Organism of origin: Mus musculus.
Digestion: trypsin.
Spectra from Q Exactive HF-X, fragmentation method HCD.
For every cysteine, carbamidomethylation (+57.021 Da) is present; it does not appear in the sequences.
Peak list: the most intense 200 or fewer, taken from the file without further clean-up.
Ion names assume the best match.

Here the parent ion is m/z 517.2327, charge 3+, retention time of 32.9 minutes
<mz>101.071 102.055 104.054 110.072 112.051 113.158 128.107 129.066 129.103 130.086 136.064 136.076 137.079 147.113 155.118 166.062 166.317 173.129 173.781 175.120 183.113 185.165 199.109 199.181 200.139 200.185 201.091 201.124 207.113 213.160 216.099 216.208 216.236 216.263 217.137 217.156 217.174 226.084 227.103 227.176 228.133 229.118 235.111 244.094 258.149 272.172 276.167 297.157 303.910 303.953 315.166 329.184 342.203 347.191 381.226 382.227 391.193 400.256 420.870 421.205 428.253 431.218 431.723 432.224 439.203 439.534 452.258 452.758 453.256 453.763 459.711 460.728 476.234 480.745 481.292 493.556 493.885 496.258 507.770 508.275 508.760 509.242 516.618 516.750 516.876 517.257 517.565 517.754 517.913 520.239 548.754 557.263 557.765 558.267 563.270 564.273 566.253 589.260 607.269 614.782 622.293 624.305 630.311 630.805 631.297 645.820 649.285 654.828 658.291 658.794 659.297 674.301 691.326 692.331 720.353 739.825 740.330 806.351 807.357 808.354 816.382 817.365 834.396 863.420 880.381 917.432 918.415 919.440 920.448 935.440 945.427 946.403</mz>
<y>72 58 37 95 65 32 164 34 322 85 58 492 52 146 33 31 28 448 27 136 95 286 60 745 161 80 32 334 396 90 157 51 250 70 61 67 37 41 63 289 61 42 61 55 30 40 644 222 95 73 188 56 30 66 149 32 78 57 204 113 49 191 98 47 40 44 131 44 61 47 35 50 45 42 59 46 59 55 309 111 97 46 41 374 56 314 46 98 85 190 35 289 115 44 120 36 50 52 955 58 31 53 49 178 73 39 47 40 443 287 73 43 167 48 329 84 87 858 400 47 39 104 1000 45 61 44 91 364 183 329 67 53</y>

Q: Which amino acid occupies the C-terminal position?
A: Residue: arginine (R).

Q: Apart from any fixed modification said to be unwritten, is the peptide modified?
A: No.

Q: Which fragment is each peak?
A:
- imm. E, 102.055
- imm. H, 110.072
- imm. Y, 136.076
- imm. Y iso1, 137.079
- y1, 175.120
- a2, 207.113
- b2, 235.111
- y2, 276.167
- y6++, 431.218
- y6++ iso1, 431.723
- y6++ iso2, 432.224
- y11+++, 493.556
- y8-NH3++, 548.754
- y8++, 557.263
- y8++ iso1, 557.765
- y8++ iso2, 558.267
- y9++, 614.782
- y10-H2O++, 649.285
- y10++, 658.291
- y10++ iso1, 658.794
- y10++ iso2, 659.297
- y11++, 739.825
- y11++ iso1, 740.330

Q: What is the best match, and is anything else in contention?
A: AYSDHDNRWETR
Match confidence: 99%
Looks chimeric with: ILDQSEAEK [z=2] - y1 147.113, b2 227.176, b3 342.203, y3 347.191, y4 476.234, y5 563.270, y6 691.326, y7 806.351, y8 919.440